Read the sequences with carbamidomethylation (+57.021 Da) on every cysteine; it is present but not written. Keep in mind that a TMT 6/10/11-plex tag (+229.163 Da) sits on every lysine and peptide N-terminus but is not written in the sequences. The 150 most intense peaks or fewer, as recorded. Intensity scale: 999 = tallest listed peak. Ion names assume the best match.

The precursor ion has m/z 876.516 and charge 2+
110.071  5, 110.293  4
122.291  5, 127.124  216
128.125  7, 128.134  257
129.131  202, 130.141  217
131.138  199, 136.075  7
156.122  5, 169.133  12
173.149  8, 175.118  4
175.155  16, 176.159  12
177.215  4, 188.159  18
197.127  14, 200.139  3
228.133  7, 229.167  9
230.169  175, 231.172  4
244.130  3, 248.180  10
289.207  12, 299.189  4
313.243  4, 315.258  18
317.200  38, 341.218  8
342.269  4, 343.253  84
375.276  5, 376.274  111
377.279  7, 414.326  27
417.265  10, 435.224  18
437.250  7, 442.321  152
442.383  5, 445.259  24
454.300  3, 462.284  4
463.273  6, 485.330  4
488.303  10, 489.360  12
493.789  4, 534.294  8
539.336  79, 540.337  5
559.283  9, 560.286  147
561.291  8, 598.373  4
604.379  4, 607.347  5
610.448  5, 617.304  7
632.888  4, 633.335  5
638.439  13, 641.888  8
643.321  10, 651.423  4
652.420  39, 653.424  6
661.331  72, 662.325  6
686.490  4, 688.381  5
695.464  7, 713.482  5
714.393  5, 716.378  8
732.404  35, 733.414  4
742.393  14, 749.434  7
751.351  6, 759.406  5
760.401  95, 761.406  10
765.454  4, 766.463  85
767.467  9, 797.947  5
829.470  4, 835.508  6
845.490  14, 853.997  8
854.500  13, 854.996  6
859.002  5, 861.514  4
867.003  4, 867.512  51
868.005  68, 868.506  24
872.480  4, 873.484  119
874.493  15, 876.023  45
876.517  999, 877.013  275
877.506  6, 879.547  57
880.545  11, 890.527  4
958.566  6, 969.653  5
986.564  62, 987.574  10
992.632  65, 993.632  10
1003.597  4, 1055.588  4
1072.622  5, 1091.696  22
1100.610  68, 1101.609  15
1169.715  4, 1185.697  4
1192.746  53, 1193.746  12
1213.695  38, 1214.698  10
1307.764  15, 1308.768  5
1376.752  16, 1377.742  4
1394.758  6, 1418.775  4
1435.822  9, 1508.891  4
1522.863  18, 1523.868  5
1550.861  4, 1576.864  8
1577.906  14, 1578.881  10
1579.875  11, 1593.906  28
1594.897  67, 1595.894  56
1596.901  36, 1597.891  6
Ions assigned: y1 +K at 376.274, y2 +Y at 539.336, y3 +L at 652.420, y4 +N at 766.463, y5 +L at 879.547, y6 +L at 992.632, y7 +V at 1091.696, y8 +T at 1192.746, y9 +D at 1307.764, y10 +Q at 1435.822, b1 +S at 317.200, b2 +Q at 445.259, b3 +D at 560.286, b4 +T at 661.331, b5 +V at 760.401, b6 +L at 873.484, b7 +L at 986.564, b8 +N at 1100.610, b9 +L at 1213.695, b10 +Y at 1376.752, y4-17 at 749.434, y6-17(2+) at 488.303, b4-18 at 643.321, b5-18 at 742.393, a1 at 289.207, a2 at 417.265, a4 at 633.335, a5 at 732.404, a6 at 845.490, a9 at 1185.697, parent-18(2+) at 867.512, parent-17(2+) at 868.005, parent(2+) at 876.517, internal LN-28 at 200.139, internal LN at 228.133, internal LLN at 341.218, internal LLNL at 454.300, Y immonium at 136.075, tag ion at 230.169, reporter ion at 127.124, reporter ion at 128.125, reporter ion at 128.134, reporter ion at 129.131, reporter ion at 130.141, reporter ion at 131.138, tag ion iso1 at 231.172, y1 iso1 at 377.279, y2 iso1 at 540.337, b3 iso1 at 561.291, y3 iso1 at 653.424, a5 iso1 at 733.414, b5 iso1 at 761.406, y4 iso1 at 767.467, parent-17(2+) iso1 at 868.506, b6 iso1 at 874.493, parent(2+) iso1 at 877.013, y5 iso1 at 880.545, b7 iso1 at 987.574, y6 iso1 at 993.632, b8 iso1 at 1101.609, y8 iso1 at 1193.746, b9 iso1 at 1214.698, y9 iso1 at 1308.768
ID: SQDTVLLNLYK, probability 0.99
Mods: only the fixed ones
Cleavages seen: 10 of 10
Source protein: Telomerase-binding protein EST1A (SMG6, A0A8V1AM23)
Species: Gallus gallus
Neutral mass: 1751.017 Da

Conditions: The sample was prepared from Gallus gallus. The sample: strain: specific-pathogen-free chicken; material: bursa of Fabricius; fraction: 8. Peptides were produced with trypsin as the protease. Note that the data were acquired on Q Exactive Plus with HCD fragmentation.